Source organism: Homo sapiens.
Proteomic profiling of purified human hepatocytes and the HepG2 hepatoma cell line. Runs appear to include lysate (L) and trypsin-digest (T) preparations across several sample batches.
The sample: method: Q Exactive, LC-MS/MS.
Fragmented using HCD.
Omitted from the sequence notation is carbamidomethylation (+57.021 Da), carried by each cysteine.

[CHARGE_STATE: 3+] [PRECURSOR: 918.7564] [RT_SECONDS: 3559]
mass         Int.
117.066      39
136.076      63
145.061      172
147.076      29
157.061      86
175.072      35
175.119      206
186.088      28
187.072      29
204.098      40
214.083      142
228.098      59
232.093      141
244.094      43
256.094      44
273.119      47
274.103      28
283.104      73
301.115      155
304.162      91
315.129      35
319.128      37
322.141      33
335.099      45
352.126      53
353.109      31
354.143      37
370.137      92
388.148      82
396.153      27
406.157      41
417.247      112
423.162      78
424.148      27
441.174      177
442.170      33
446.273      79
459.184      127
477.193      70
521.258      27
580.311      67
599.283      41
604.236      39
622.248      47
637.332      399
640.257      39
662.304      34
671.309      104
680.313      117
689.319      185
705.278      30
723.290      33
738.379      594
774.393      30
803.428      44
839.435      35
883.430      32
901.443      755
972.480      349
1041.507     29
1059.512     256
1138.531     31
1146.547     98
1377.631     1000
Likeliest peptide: MVAHNYDRFSRSGSSSAYTGYIER - probable
PTMs: none
Formula: C118H176N36O39S
Calculated mass: 2753.2616 Da
Bonds covered: 10 of 23
Protein match: Microsomal triglyceride transfer protein large subunit (MTTP, P55157)
Protein positions: 600-623
Observed mass: 2753.247 Da
Fragment assignments: 901.443 (y(7)), 738.379 (y(6)), 637.332 (y(5)), 972.480 (y(8)), 1059.512 (y(9)), 175.119 (y(1)), 145.061 (internal SG), 214.083 (internal SGS-18), 232.093 (internal SGS), 417.247 (y(3)), 1146.547 (y(10)), 304.162 (y(2)), 157.061 (internal SS-18), 580.311 (y(4)), 136.076 (immonium Y), 117.066 (internal SG-28), 319.128 (internal SGSS), 175.072 (internal SS), 322.141 (internal SAY), 883.430 (y(7)-18), 1041.507 (y(9)-18), 147.076 (internal SS-28), 521.258 (y(9)-18(2+))